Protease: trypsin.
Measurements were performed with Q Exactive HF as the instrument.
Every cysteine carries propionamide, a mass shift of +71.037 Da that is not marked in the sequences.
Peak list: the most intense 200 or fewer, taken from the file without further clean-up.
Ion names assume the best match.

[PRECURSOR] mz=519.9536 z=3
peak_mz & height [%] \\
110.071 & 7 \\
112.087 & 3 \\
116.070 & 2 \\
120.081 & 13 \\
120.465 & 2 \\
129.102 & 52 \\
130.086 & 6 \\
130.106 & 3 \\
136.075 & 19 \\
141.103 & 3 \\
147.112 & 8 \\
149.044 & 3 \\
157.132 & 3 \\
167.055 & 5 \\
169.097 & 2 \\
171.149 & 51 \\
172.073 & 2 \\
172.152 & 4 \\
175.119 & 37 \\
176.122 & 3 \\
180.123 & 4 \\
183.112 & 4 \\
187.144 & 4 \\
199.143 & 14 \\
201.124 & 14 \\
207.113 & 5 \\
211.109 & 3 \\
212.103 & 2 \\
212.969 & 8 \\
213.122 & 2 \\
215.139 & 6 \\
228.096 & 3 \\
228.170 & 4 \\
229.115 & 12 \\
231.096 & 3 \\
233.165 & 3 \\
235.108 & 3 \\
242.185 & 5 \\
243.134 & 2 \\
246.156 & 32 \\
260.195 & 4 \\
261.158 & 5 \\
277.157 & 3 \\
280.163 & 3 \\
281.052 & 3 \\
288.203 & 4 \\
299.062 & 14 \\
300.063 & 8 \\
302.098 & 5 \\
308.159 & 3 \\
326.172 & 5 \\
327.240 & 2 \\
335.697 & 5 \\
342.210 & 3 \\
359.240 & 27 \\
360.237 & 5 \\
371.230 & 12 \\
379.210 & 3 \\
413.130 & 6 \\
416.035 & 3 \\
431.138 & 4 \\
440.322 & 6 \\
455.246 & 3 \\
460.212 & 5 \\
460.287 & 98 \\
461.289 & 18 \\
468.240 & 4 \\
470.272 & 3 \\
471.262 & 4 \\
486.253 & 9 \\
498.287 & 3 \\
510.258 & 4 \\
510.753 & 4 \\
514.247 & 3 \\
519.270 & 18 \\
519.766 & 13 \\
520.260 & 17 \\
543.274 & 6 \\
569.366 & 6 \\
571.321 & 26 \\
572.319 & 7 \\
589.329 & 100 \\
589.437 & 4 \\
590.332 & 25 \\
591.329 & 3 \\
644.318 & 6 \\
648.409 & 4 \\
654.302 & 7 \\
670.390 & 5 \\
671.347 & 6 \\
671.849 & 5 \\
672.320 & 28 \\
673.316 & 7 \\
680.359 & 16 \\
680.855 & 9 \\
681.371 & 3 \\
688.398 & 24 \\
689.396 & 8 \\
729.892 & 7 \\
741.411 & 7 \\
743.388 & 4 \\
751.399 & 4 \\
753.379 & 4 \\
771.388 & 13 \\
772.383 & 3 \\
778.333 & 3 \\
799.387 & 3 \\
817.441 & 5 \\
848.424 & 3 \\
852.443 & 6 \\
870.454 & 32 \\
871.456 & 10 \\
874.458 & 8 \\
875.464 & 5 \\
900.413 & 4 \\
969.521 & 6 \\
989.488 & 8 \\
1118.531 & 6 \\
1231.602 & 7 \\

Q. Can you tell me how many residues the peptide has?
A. 14 amino acid residues.

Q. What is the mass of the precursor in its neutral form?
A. 1556.839 Da, calculated as (m/z − 1.00728) × 3.

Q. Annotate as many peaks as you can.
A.
175.12,y1 +R
246.16,y2 +A
359.24,y3 +I
180.12,y3(2+)
460.29,y4 +T
589.33,y5 +E
688.40,y6 +V
817.44,y7 +E
874.46,y8 +G
989.49,y9 +N[+0.9840]
1118.53,y10 +E
1231.60,y11 +L
680.36,y12(2+) +K
729.89,y13(2+) +V
199.14,b2 +VV
327.24,b3 +K
440.32,b4 +L
569.37,b5 +E
741.41,b7 +N[+0.9840]G
870.45,b8 +E
969.52,b9 +V
342.21,y3-17
571.32,y5-18
670.39,y6-18
335.70,y6-18(2+)
671.35,y12-18(2+)
852.44,b8-18
171.15,a2
187.14,internal-TI-28
215.14,internal-TI
228.17,internal-VK
231.10,internal-ET
242.19,internal-KL
243.13,internal-LE
302.10,internal-EN[+0.9840]G
371.23,internal-KLE
431.14,internal-EN[+0.9840]GE
486.25,internal-KLEN[+0.9840]
112.09,imm(R-17)
172.15,a2 isotope
176.12,y1 isotope
461.29,y4 isotope
572.32,y5-18 isotope
590.33,y5 isotope
671.85,y12-18(2+) isotope
680.86,y12(2+) isotope
689.40,y6 isotope
871.46,b8 isotope
875.46,y8 isotope

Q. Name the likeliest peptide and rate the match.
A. VVKLEN[+0.9840]GEVETIAR
Match probability: 99%

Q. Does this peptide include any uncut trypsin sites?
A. 1: after K3.

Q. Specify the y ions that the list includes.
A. y1, y2, y3, y4, y5, y6, y7, y8, y9, y10, y11, y12 and y13.

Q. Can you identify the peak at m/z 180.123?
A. m/z 180.123 corresponds to y3(2+), i.e. the last 3 residues (IAR), charge 2+.

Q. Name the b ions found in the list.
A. b2, b3, b4, b5, b7, b8 and b9.